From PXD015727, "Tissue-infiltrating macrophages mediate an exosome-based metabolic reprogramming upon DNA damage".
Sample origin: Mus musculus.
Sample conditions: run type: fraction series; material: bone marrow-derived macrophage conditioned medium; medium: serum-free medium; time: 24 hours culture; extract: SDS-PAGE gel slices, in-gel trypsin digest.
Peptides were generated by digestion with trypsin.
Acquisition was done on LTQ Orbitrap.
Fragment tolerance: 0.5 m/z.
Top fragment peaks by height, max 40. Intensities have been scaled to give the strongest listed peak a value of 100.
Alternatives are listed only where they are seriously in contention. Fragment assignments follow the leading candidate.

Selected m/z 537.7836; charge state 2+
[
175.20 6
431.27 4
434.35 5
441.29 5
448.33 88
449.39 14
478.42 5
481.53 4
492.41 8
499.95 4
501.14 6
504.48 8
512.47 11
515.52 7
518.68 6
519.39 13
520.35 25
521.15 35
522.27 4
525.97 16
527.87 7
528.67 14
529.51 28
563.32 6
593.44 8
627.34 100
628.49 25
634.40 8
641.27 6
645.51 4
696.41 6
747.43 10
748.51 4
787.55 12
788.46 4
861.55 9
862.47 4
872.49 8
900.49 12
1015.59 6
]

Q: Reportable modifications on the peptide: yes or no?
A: Yes; carbamidomethylation on the N-terminus and carbamidomethylation on C6.

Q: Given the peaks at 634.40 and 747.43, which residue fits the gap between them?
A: Gap of 113.03 observed, consistent with residue mass 113.08 for leucine or isoleucine (L/I).

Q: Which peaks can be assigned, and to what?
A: b5 = 627.34; y3 = 448.33; b5 M+1 = 628.49; p-H2O^2 = 528.67; y3 M+1 = 449.39; b6 = 787.55; b7 = 900.49; b4 = 512.47; y6 = 747.43; y7 = 861.55; a7 = 872.49; y5 = 634.40; y4 = 563.32; y1 = 175.20; b3 = 441.29; y7 M+1 = 862.47; b6 M+1 = 788.46; y6 M+1 = 748.51

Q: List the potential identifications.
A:
- (cam)-RNLADC(cam)LR	85%
- something else	15%

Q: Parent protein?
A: Proteasome subunit beta type-2 (Psmb2, Q9R1P3), residues 86 to 93.